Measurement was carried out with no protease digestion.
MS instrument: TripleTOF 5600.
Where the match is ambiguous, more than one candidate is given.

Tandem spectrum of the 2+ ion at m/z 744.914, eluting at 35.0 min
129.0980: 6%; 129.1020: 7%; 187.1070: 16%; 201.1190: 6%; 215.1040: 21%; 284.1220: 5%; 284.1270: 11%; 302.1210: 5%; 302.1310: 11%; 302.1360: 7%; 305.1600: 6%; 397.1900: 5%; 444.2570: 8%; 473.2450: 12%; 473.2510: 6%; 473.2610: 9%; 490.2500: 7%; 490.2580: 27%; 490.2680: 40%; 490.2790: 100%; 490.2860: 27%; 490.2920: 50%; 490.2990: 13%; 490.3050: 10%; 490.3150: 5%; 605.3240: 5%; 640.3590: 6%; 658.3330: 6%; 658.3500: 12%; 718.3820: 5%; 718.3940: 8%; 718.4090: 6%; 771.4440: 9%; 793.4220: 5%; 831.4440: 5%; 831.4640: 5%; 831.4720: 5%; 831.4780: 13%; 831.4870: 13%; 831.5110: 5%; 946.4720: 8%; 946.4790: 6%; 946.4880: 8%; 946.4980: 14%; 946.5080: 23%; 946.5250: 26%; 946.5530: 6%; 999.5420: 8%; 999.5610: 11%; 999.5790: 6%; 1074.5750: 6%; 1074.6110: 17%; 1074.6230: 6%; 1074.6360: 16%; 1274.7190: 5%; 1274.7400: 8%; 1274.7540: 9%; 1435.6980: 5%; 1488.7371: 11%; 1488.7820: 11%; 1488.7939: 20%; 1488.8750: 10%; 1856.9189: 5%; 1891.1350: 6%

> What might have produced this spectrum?
DVSLKDIIDPAFR
Certainty: 0.99
Runners-up: -

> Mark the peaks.
187.1070 -> a2, 215.1040 -> b2, 284.1220 -> b3-H2O, 284.1270 -> internal-DPA, 302.1360 -> b3, 305.1600 -> y2-NH3, 473.2510 -> y4-NH3, 490.2790 -> y4, 605.3240 -> y5, 658.3330 -> b6, 718.3940 -> y6, 771.4440 -> b7, 831.4720 -> y7, 946.4980 -> y8, 999.5420 -> b9, 1074.6110 -> y9, 1274.7190 -> y11

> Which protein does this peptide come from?
Di-N-acetylchitobiase (CTBS, Q01459), residues 107 to 119.

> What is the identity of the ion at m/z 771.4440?
m/z 771.4440 = b7; the first 7 residues (DVSLKDI), charge 1+.

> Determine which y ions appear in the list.
y4, y5, y6, y7, y8, y9 and y11.

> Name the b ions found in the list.
b2, b3, b6, b7 and b9.